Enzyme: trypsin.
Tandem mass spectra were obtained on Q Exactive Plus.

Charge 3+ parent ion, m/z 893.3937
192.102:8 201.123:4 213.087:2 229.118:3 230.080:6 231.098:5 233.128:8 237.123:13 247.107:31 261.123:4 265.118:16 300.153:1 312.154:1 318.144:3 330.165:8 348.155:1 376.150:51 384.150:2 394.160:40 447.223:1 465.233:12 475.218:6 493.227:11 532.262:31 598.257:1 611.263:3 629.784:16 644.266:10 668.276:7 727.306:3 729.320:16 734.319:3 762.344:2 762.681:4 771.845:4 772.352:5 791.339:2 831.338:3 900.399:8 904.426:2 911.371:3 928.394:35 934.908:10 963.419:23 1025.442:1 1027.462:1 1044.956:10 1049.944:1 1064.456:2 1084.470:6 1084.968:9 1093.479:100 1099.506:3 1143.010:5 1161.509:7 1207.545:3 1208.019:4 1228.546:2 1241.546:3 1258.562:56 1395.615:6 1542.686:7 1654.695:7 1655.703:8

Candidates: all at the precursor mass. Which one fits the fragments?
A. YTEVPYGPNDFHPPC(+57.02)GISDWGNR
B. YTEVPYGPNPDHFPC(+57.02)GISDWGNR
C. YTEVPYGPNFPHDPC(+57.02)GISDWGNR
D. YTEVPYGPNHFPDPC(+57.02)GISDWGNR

Which one? A, YTEVPYGPNDFHPPC(+57.02)GISDWGNR.

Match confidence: firm, 99%
Fragment assignments:
m/z 201.12: internal IS
m/z 213.09: internal TE-H2O
m/z 229.12: internal EV
m/z 231.10: internal TE
m/z 233.13: internal PY-CO
m/z 237.12: a2
m/z 247.11: b2-H2O
m/z 261.12: internal PY
m/z 265.12: b2
m/z 312.15: internal TEV-H2O
m/z 318.14: internal PYG
m/z 330.17: internal TEV
m/z 376.15: b3-H2O
m/z 384.15: internal GPND
m/z 394.16: b3
m/z 465.23: a4
m/z 475.22: b4-H2O
m/z 493.23: b4
m/z 532.26: y4
m/z 629.78: y11 2+
m/z 644.27: internal PYGPND
m/z 734.32: y6
m/z 762.34: y20 3+
m/z 762.68: y20 3+ iso1
m/z 771.85: y13 2+
m/z 772.35: y13 2+ iso1
m/z 904.43: y8
m/z 934.91: y16 2+
m/z 963.42: y17 2+
m/z 1044.96: y18 2+
m/z 1064.46: y9
m/z 1084.47: y19-H2O 2+
m/z 1084.97: y19-NH3 2+
m/z 1093.48: y19 2+
m/z 1143.01: y20 2+
m/z 1161.51: y10
m/z 1258.56: y11
m/z 1395.62: y12
m/z 1542.69: y13